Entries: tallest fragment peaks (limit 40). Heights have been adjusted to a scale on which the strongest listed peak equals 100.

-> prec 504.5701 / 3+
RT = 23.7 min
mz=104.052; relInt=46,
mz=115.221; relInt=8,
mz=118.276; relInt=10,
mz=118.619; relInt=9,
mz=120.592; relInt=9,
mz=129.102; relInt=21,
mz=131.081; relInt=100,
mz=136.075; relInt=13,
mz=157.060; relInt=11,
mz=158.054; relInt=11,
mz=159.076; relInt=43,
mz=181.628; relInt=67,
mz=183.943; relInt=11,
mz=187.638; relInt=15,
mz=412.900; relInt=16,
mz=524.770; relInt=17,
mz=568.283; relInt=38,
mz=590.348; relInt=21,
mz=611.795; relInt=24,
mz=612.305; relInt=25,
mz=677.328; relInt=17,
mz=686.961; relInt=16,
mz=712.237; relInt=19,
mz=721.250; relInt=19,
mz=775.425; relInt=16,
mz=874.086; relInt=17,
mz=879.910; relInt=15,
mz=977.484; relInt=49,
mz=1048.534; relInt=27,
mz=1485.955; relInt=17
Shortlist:
1. SAMSSASDNASDLKK, firm
Modified residues: none; Explained intensity: 58%; Order not fixed by the main ion series: S1-A2, S7-D8, N9-A10, S11-K15
Fragment annotation: [(590.35, "y5"), (775.43, "y7"), (977.48, "y9"), (1048.53, "y10"), (524.77, "y10++"), (568.28, "y11++"), (611.80, "y12++"), (677.33, "y13++"), (159.08, "b2"), (129.10, "y1-H2O"), (131.08, "a2"), (104.05, "imm(M)")]

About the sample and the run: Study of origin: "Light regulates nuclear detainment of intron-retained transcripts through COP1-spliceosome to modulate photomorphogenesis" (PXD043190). The sample was sourced from Arabidopsis thaliana. Experimental condition: genotype: DCS2 overexpression (YFP tag); treatment: immunoprecipitation bait DCS2 (YFP tag). Proteolysis was carried out with trypsin. Instrument and fragmentation method: Orbitrap Fusion, HCD.